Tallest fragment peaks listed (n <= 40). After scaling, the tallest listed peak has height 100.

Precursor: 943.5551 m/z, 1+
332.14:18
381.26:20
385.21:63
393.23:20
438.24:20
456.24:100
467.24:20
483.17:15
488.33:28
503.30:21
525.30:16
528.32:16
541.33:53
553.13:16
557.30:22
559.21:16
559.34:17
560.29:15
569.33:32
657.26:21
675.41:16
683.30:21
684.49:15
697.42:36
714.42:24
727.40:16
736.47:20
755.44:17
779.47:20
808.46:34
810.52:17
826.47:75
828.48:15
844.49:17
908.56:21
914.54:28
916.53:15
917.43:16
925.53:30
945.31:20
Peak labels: 456.24 (b5) | 826.47 (b8) | 385.21 (b4) | 541.33 (y5-18) | 697.42 (b7) | 808.46 (b8-18) | 569.33 (b6) | 925.53 (parent-18) | 438.24 (b5-18) | 559.34 (y5)
First choice: ALAEALKEV [secure]
Backbone bonds with an ion: 5 of 8; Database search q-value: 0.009; Measured neutral mass: 942.548 Da

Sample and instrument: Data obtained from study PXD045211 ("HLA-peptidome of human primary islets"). The sample originates from Homo sapiens. The sample: material: pancreatic islets; clinical group: non-diabetic donor; treatment: none (untreated); extract: HLA class I-bound peptides (W6/32 immunoprecipitation). The peptides went into the measurement without being digested by a protease. The instrument in this experiment was timsTOF SCP.